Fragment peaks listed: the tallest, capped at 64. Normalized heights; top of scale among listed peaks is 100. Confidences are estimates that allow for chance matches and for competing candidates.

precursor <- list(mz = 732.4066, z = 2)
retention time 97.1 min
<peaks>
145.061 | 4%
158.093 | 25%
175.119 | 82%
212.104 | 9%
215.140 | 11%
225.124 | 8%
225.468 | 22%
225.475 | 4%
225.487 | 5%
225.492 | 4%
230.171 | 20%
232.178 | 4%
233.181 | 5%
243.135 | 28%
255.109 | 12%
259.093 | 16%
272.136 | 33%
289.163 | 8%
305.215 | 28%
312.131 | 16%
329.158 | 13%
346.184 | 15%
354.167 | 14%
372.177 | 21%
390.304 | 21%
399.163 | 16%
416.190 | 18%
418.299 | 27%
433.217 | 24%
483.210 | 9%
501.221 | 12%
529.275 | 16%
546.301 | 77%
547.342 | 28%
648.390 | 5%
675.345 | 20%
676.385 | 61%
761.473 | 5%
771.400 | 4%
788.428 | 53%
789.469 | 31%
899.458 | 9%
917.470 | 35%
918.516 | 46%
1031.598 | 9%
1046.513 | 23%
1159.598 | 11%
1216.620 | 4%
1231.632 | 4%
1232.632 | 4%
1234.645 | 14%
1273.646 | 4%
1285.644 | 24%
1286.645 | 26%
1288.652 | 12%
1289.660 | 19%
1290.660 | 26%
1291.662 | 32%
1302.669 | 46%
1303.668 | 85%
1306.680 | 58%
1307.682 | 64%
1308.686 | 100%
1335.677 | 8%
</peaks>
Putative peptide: [+304.2071]-LEELELSGNR
Estimated probability: 0.99
Formula: C56[13C]7H107N15[15N]2O22 | Intensity explained: 55% | Bond coverage: 9 of 9 | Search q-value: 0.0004
Fragment matches: 175.119: y1 | 289.163: y2 | 346.184: y3 | 433.217: y4 | 546.301: y5 | 675.345: y6 | 788.428: y7 | 917.470: y8 | 1046.513: y9 | 418.299: b1 | 547.342: b2 | 676.385: b3 | 789.469: b4 | 918.516: b5 | 1031.598: b6 | 158.093: y1-NH3 | 272.136: y2-NH3 | 329.158: y3-NH3 | 416.190: y4-NH3 | 529.275: y5-NH3 | 771.400: y7-NH3 | 899.458: y8-H2O | 390.304: a1 | 648.390: a3 | 761.473: a4 | 145.061: int SG | 215.140: int EL-CO | 225.124: int EL-H2O | 243.135: int EL | 259.093: int EE | 354.167: int EEL-H2O | 372.177: int EEL | 501.221: int EELE | 305.215: tag ion

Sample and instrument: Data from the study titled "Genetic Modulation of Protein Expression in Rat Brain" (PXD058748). Taxonomy: Rattus norvegicus. Recorded for this sample: material: whole brain. Digestion was done with trypsin. The peptide ions were fragmented by HCD; the mass spectrometer was Orbitrap Fusion.